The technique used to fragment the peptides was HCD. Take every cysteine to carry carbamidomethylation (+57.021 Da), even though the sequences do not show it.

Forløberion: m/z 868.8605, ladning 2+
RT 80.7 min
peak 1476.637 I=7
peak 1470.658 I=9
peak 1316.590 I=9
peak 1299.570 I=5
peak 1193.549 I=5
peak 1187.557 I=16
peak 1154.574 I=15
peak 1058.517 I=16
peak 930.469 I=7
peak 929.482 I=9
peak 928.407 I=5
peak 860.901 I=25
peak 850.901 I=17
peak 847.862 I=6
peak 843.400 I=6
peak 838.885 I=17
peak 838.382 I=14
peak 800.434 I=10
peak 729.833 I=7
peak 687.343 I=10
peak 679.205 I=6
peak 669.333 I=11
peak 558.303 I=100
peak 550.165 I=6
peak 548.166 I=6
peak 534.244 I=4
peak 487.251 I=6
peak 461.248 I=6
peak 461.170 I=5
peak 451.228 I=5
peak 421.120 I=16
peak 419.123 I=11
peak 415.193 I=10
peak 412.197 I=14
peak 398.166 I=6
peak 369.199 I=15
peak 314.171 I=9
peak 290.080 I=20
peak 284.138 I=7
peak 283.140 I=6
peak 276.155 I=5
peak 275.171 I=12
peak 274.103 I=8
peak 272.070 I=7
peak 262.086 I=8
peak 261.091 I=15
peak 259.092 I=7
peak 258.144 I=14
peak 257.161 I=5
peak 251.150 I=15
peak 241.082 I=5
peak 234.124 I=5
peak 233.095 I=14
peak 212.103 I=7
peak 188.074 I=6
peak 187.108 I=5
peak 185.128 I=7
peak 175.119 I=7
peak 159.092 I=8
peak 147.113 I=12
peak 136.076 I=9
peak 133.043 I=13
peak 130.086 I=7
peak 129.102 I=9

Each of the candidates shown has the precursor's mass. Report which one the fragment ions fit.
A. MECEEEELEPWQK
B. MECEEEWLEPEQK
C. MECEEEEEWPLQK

It is A, MECEEEELEPWQK.

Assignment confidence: 99%
Peaks accounted for: y1-18 (129.102), y1-17 (130.086), Imm-C(cam) (133.043), y1 (147.113), Imm-W (159.092), a2 (233.095), int(EE-18) (241.082), y2-18 (257.161), y2-17 (258.144), int(EE) (259.092), b2 (261.091), int(EC-28) (262.086), int(EC-18) (272.070), y2 (275.171), int(PW) (284.138), int(EC) (290.080), int(PWQ) (412.197), int(ECE) (419.123), b3 (421.120), y3 (461.248), int(ECEE) (548.166), b4 (550.165), y4 (558.303), y5-18 (669.333), b5 (679.205), y5 (687.343), y6 (800.434), y7 (929.482), y8 (1058.517), y9 (1187.557), y10-17 (1299.570), y10 (1316.590), y11 (1476.637)